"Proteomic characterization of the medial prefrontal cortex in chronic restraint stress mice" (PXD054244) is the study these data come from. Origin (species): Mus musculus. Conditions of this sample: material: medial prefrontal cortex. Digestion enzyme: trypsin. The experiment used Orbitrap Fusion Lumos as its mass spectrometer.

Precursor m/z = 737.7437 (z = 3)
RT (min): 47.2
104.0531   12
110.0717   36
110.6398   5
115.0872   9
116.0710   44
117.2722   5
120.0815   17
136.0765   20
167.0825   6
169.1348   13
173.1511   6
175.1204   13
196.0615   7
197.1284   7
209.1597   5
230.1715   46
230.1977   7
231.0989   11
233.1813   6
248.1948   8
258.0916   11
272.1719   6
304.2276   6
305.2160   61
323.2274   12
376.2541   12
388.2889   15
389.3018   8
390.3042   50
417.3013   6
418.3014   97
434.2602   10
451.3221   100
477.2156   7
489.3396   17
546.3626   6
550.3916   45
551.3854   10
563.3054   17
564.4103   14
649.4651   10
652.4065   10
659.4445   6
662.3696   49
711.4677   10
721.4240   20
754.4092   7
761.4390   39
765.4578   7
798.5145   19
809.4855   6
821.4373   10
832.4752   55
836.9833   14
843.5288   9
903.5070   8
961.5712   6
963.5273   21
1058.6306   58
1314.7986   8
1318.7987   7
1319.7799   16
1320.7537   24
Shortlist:
* (tmtpro)-EEVVAMIGDGPC(cam)VVK(tmtpro) (confidence 0.99)
Mods: a TMTpro tag on the N-terminus, carbamidomethylation on C12 and a TMTpro tag on K15
Theoretical neutral mass: 2210.1936 Da
Bond coverage: 10 of 14
Observed mass: 2210.209 Da
Peaks accounted for: 104.0531 [M immonium], 305.2160 [tag ion], 434.2602 [b1+], 451.3221 [y1+], 550.3916 [y2+], 563.3054 [b2+], 649.4651 [y3+], 662.3696 [b3+], 761.4390 [b4+], 809.4855 [y4+], 832.4752 [b5+], 963.5273 [b6+]